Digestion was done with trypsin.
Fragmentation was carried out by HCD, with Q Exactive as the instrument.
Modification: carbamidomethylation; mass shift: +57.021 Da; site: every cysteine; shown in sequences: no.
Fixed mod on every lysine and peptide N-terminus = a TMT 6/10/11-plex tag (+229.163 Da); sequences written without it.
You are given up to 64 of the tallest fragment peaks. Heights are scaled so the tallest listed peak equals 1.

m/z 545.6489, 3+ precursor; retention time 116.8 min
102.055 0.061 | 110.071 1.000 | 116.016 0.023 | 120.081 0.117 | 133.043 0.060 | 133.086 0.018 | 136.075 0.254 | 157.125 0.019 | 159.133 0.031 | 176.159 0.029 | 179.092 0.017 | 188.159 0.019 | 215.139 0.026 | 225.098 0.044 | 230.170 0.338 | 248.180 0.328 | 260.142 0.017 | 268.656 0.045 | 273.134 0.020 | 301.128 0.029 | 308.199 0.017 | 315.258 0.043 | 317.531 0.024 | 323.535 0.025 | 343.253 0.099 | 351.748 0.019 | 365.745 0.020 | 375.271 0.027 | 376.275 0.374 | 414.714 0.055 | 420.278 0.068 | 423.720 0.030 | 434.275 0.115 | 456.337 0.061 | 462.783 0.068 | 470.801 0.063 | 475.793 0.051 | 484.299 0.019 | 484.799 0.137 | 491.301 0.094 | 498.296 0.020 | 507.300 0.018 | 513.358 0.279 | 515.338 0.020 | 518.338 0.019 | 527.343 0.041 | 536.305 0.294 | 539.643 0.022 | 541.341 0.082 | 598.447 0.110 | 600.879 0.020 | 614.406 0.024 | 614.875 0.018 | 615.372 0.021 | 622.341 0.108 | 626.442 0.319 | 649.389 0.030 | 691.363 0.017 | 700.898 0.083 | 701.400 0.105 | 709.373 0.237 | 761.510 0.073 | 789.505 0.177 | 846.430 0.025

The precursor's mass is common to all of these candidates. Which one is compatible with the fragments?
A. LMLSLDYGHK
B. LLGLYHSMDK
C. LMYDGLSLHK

Option B. How many b and y ions match? 2 for A, 12 for B and 2 for C.

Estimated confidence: very strong
Explained peaks: 110.071 = imm H; 376.275 = y1; 230.170 = cleaved tag; 626.442 = b4; 513.358 = b3; 136.075 = imm Y; 709.373 = y4; 789.505 = b5; 598.447 = a4; 622.341 = y3; 343.253 = b1; 491.301 = y2; 761.510 = a5; 456.337 = b2; 414.714 = y5-H2O++; 225.098 = int. HS; 315.258 = a1; 423.720 = y5++; 301.128 = int. YH; 846.430 = y5; 539.643 = parent-H2O+++; 498.296 = b7-H2O++; 273.134 = int. YH-CO; 507.300 = b7++; 691.363 = y4-H2O